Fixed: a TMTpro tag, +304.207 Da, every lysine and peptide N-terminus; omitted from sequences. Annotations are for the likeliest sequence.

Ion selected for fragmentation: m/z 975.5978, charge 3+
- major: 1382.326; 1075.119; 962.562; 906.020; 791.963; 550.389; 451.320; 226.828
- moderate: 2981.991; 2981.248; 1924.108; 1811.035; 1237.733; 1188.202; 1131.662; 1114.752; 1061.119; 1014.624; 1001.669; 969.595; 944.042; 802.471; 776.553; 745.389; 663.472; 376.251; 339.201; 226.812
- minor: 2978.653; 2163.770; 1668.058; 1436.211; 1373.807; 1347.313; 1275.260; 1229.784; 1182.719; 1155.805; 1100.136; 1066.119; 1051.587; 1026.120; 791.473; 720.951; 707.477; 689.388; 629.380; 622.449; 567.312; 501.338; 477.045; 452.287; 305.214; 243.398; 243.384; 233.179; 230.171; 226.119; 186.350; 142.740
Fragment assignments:
- y_1 +K, 451.320
- y_2 +V, 550.389
- y_3 +I, 663.472
- y_4 +L, 776.553
- y_6 +PQ, 1001.669
- y_6++, 501.338
- y_7 +L, 1114.752
- y_8 +D, 1229.784
- y_19++, 1182.719
- y_22++ +GGA, 1275.260
- b_1 +A, 376.251
- b_6, 689.388
- b_7 +L, 802.471
- b_9 +LV, 1014.624
- b_11++ +SR, 629.380
- b_14++ +PLD, 791.963
- b_16 +ID, 1811.035
- b_16++, 906.020
- b_17 +L, 1924.108
- b_17++, 962.562
- b_19++ +PQ, 1075.119
- b_20++ +L, 1131.662
- b_21++ +I, 1188.202
- b_22++ +V, 1237.733
- b_19-H2O++, 1066.119
- parent-H2O+++, 969.595
- internal-PQ, 226.119
- internal-LPQ, 339.201
- internal-LPQL, 452.287
- cleaved tag, 305.214
Proposed peptide: AGGAGALLVSRPLDIDLPQLIVK
Reliability: 99%
Modified residues: only the fixed ones
Formula: C121[13C]14H232N30[15N]4O36
Calculated monoisotopic mass: 2923.7720 Da
Share of listed intensity explained: 63%
Bond coverage: 14 of 22
Order taken from the database: G2-A4, G5-A6, L8-V9, S10-R11, P12-D14, P18-Q19

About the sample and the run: enzyme=trypsin. Mass spectrometer: Orbitrap Fusion Lumos.